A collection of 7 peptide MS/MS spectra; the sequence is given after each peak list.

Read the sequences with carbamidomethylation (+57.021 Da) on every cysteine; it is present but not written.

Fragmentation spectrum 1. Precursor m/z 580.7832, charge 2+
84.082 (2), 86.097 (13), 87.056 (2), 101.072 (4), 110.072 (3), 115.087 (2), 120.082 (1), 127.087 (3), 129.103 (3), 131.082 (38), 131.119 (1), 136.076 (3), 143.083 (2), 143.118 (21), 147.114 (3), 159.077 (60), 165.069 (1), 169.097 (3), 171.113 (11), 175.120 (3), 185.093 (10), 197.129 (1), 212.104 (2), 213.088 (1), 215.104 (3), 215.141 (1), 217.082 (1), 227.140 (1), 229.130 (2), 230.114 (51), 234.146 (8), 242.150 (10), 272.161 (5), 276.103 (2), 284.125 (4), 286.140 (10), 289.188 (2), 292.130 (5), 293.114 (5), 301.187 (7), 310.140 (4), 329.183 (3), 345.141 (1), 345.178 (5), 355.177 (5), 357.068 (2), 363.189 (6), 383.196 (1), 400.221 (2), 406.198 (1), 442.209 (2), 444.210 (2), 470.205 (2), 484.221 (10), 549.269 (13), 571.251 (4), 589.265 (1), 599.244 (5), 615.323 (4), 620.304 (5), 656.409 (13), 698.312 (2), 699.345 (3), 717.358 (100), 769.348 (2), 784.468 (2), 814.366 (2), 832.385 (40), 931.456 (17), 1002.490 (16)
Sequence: SAAVDPAWESK
Assignment confidence: confident, 99%
Alternatives: none
Mass error: +0.8 ppm
Share of listed intensity explained: 82%
Peak annotations:
147.114  y1
234.146  y2
363.189  y3
549.269  y4
620.304  y5
717.358  y6
832.385  y7
931.456  y8
1002.490  y9
159.077  b2
230.114  b3
329.183  b4
444.210  b5
129.103  y1-H2O
345.178  y3-H2O
699.345  y6-H2O
212.104  b3-H2O
131.082  a2
301.187  a4
115.087  int AA-CO
143.083  int AA
143.118  int AV-CO
169.097  int PA
171.113  int AV
185.093  int DP-CO
213.088  int DP
215.104  int VD
217.082  int ES
242.150  int AAV
284.125  int DPA
286.140  int AVD
355.177  int PAW
383.196  int AVDP
470.205  int DPAW
484.221  int PAWE
571.251  int PAWES
84.082  Imm-K-NH3

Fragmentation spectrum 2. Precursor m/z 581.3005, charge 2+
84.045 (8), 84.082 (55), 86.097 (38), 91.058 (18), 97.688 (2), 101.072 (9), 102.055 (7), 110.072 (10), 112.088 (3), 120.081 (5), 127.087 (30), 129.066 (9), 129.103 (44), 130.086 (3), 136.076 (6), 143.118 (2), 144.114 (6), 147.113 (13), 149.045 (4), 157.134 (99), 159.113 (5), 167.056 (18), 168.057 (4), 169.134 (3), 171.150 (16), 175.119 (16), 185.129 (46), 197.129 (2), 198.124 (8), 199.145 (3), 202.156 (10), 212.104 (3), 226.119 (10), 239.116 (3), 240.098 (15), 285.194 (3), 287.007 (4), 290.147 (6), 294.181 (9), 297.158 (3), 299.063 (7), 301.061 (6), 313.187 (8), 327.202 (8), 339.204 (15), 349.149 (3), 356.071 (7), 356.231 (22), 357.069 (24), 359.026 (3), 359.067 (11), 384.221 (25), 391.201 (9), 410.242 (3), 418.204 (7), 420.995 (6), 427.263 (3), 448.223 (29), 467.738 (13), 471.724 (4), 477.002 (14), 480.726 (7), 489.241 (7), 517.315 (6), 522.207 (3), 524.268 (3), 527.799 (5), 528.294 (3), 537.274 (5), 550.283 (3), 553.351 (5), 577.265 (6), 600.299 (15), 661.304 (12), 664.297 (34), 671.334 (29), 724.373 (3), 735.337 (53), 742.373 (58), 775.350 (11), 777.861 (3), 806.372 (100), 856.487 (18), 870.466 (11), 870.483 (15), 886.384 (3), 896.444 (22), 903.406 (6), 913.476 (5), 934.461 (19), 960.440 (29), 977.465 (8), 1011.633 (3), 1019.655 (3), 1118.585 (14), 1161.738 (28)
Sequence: AIK(carb)AASEGPM(ox)K
Assignment confidence: probable, 90%
Alternatives: none
Mass error: +0.4 ppm
Share of listed intensity explained: 57%
Protein's organism: Enterobacter cloacae
Peak annotations:
147.113  y1
391.201  y3
448.223  y4
577.265  y5
664.297  y6
735.337  y7
806.372  y8
977.465  y9
489.241  y9++
185.129  b2
356.231  b3
427.263  b4
129.103  y1-H2O
130.086  y1-NH3
327.202  y3-CH4SO
600.299  y6-CH4SO
671.334  y7-CH4SO
742.373  y8-CH4SO
913.476  y9-CH4SO
960.440  y9-NH3
480.726  y9-NH3++
537.274  y10-NH3++
339.204  b3-NH3
410.242  b4-NH3
157.134  a2
84.045  Imm-E-H2O
84.082  Imm-K-NH3
86.097  Imm-L/I
102.055  Imm-E

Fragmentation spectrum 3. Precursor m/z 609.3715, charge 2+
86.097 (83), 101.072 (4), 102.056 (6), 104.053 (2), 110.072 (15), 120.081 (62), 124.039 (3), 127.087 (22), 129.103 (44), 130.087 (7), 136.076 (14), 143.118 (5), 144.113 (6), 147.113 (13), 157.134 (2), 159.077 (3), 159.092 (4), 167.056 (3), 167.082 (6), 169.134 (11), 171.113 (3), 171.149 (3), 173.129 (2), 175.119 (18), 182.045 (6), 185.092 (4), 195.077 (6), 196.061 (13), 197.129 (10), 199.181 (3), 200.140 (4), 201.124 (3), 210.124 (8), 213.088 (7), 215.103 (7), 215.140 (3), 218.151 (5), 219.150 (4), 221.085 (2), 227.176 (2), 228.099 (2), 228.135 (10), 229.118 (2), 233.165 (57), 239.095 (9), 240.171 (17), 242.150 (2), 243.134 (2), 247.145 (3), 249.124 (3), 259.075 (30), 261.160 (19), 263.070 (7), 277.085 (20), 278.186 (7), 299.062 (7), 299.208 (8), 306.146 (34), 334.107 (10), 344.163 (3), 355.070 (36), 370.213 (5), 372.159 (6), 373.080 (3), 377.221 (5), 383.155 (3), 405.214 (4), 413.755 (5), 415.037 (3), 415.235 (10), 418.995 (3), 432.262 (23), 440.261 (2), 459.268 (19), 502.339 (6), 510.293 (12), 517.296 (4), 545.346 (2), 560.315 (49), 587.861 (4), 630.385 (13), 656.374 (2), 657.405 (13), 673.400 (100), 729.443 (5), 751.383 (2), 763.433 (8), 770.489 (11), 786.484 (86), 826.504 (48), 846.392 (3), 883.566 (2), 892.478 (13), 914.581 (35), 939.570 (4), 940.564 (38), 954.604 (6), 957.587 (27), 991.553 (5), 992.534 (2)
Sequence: FIK(carb)ILTGNIR
Assignment confidence: probable, 90%
Alternatives: none
Mass error: -0.6 ppm
Share of listed intensity explained: 48%
Protein's organism: Enterobacter cloacae
Peak annotations:
175.119  y1
459.268  y4
560.315  y5
673.400  y6
786.484  y7
957.587  y8
261.160  b2
432.262  b3
545.346  b4
656.374  y6-NH3
939.570  y8-H2O
940.564  y8-NH3
415.235  b3-NH3
233.165  a2
159.077  int TG
197.129  int LT-H2O
199.181  int IL-CO
200.140  int NI-CO
215.140  int LT
227.176  int IL
228.135  int NI
86.097  Imm-L/I
120.081  Imm-F

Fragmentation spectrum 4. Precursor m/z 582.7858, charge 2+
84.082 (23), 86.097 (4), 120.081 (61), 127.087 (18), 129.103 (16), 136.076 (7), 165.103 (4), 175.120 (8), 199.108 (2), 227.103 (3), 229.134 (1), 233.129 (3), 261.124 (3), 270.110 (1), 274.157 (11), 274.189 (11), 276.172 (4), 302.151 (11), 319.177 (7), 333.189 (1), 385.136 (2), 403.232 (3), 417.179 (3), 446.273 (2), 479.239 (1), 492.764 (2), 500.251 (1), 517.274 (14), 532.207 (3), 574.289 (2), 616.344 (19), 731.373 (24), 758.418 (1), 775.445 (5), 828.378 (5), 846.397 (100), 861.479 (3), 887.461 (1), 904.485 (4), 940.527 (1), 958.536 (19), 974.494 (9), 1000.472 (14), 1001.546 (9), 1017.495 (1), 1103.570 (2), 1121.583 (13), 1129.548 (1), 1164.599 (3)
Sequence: FK(carb)DDVNEVR
Assignment confidence: probable, 85%
Alternatives: another sequence or form [unlikely, 15%]
Mass error: -0.0 ppm
Share of listed intensity explained: 60%
Peak annotations:
175.120  y1
274.189  y2
403.232  y3
517.274  y4
616.344  y5
731.373  y6
846.397  y7
1017.495  y8
319.177  b2
500.251  y4-NH3
1000.472  y8-NH3
302.151  b2-NH3
417.179  b3-NH3
532.207  b4-NH3
120.081  Imm-F

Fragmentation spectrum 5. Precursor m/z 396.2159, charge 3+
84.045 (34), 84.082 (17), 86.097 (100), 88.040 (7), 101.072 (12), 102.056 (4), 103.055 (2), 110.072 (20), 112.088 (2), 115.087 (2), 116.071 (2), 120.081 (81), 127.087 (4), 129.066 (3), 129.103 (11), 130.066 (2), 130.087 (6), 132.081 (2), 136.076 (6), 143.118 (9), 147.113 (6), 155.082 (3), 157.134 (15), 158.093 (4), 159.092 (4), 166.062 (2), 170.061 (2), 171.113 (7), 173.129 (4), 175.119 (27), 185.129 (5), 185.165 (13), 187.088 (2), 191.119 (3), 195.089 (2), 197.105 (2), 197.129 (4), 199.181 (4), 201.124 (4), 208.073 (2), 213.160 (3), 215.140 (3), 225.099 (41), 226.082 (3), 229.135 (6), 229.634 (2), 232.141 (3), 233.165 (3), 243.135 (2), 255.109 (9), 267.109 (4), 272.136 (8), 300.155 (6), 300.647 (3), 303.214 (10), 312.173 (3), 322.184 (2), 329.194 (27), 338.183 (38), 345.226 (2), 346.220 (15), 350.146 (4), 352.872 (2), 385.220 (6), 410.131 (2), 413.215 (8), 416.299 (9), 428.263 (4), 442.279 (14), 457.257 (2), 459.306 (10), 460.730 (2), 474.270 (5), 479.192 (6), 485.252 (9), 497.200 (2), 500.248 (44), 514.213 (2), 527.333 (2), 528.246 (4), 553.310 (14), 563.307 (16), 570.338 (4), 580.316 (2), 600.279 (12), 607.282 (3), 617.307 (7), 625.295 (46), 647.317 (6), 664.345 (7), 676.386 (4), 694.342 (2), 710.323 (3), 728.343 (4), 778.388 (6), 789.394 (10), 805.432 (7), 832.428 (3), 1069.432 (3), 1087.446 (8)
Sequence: SHIFDQLK(carb)R
Assignment confidence: probable, 90%
Alternatives: none
Mass error: +0.3 ppm
Share of listed intensity explained: 51%
Peak annotations:
175.119  y1
346.220  y2
459.306  y3
225.099  b2
338.183  b3
485.252  b4
600.279  b5
300.647  b5++
728.343  b6
158.093  y1-NH3
329.194  y2-NH3
442.279  y3-NH3
570.338  y4-NH3
832.428  y6-NH3
710.323  b6-H2O
197.105  a2
457.257  a4
84.045  Imm-Q-NH3
86.097  Imm-L/I
88.040  Imm-D
101.072  Imm-Q
110.072  Imm-H
112.088  Imm-R-NH3
120.081  Imm-F

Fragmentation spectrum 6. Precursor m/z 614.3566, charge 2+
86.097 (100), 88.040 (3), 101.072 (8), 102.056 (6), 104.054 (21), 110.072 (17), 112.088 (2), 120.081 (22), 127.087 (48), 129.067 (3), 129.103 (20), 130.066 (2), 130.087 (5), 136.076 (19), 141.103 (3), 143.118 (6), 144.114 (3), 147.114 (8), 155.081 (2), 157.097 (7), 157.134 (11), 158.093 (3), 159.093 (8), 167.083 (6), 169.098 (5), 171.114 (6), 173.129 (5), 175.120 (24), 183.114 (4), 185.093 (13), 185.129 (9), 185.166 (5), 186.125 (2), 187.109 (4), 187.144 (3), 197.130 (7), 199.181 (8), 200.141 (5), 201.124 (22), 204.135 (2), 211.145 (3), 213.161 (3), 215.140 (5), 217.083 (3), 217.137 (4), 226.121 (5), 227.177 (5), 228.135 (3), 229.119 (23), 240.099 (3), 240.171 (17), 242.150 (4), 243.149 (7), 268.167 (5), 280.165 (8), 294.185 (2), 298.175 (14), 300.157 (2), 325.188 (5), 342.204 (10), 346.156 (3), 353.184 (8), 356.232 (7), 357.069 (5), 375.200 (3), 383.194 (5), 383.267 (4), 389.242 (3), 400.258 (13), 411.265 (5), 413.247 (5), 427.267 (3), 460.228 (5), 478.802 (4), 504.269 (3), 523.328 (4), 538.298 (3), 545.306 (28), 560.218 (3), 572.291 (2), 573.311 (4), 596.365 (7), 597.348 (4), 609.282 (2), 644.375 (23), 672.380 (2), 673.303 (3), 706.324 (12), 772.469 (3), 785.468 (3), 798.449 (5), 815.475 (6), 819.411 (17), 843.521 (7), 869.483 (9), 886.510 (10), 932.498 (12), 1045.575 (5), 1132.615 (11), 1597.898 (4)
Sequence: DLLAK(carb)VGLAER
Assignment confidence: probable, 90%
Alternatives: none
Mass error: +0.3 ppm
Share of listed intensity explained: 35%
Peak annotations:
175.120  y1
375.200  y3
545.306  y5
644.375  y6
815.475  y7
886.510  y8
229.119  b2
342.204  b3
413.247  b4
427.267  b8++
158.093  y1-NH3
798.449  y7-NH3
869.483  y8-NH3
88.040  a1
201.124  a2
242.150  int GLA
356.232  int LAK(carb)
86.097  Imm-L/I
102.056  Imm-E
112.088  Imm-R-NH3

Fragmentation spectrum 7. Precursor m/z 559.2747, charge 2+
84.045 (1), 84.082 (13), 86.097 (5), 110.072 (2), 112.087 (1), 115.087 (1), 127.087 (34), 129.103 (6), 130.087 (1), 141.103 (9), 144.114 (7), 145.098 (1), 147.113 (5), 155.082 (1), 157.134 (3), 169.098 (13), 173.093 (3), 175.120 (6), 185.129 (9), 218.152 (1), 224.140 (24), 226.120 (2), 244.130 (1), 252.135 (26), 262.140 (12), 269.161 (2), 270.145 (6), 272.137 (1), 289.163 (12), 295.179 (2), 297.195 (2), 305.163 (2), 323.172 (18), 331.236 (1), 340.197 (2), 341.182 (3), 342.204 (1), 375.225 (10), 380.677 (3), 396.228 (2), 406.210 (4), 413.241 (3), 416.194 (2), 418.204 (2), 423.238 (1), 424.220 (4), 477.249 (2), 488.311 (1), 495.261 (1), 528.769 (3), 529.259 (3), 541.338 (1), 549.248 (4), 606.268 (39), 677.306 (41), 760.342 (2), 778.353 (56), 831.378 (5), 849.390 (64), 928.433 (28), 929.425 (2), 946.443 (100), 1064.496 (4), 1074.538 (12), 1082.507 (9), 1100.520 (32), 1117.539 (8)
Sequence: K(carb)PATAGMENR
Assignment confidence: probable, 85%
Alternatives: another sequence or form [unlikely, 15%]
Mass error: +0.2 ppm
Share of listed intensity explained: 70%
Peak annotations:
175.120  y1
289.163  y2
418.204  y3
549.248  y4
606.268  y5
677.306  y6
778.353  y7
849.390  y8
946.443  y9
269.161  b2
340.197  b3
272.137  y2-NH3
760.342  y7-H2O
380.677  y7-H2O++
831.378  y8-H2O
416.194  y8-H2O++
928.433  y9-H2O
929.425  y9-NH3
252.135  b2-NH3
323.172  b3-NH3
423.238  b4-H2O
424.220  b4-NH3
495.261  b5-NH3
144.114  a1
1117.539  precursor
141.103  int PA-CO
145.098  int AT-CO
155.082  int AT-H2O
169.098  int PA
173.093  int AT
226.120  int ATA-H2O
244.130  int ATA
270.145  int PAT
341.182  int PATA
84.045  Imm-E-H2O
112.087  Imm-R-NH3

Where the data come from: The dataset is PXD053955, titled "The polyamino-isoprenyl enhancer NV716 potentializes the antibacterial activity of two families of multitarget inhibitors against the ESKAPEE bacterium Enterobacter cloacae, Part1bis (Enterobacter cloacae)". The sample analysed here came from Enterobacter cloacae. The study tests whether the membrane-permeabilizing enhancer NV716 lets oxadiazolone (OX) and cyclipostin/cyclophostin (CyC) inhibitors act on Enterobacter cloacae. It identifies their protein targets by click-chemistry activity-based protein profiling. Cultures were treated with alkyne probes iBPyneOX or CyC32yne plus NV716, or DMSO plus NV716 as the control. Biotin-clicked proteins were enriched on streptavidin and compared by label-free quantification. enzyme=trypsin. Run on Q Exactive Plus. Fragments with a clear isotope pattern were recalculated as singly charged ions.